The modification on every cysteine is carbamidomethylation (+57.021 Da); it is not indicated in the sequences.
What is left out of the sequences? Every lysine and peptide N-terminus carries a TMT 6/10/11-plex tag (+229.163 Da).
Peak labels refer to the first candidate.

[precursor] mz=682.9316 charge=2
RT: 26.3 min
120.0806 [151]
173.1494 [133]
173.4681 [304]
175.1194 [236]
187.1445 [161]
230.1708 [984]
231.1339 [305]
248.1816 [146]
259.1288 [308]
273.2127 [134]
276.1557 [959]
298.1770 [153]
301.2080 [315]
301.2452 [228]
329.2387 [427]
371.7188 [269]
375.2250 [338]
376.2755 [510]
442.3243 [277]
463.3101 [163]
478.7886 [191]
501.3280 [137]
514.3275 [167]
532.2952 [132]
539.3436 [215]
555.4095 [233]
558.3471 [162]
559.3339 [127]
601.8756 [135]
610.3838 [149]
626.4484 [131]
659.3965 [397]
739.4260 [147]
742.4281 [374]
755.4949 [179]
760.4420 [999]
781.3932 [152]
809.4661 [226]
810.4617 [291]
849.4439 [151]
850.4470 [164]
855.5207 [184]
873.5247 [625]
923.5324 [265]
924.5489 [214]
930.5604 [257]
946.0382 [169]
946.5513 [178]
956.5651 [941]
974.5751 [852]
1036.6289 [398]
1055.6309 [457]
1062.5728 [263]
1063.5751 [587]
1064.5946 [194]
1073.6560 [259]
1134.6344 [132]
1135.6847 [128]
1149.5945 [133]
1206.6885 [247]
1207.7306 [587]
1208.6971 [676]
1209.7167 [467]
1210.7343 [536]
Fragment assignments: whole tag = 230.1708 | y(1) = 376.2755 | b(1) = 329.2387 | y(7) = 1036.6289 | y(5) = 810.4617 | b(2) = 442.3243 | y(6) = 923.5324 | b(3) = 555.4095 | a(1) = 301.2452 | y(2) = 539.3436 | b(5) = 755.4949 | y(3) = 610.3838 | y(4) = 739.4260 | b(4) = 626.4484
Peptide: VLLAEAYK - 99%
PTMs: only the fixed ones | Monoisotopic mass: 1363.8481 Da | Matched intensity: 22% | Bonds covered: 7 of 7 | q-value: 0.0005 | Species: Chlamydomonas reinhardtii

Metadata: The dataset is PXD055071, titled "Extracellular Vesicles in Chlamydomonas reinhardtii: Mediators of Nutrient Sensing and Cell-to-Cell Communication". Derived from Chlamydomonas reinhardtii. Conditions of this sample: material: extracellular vesicles from culture medium. The enzyme used for digestion was trypsin. Spectra from Orbitrap Fusion, fragmentation method HCD.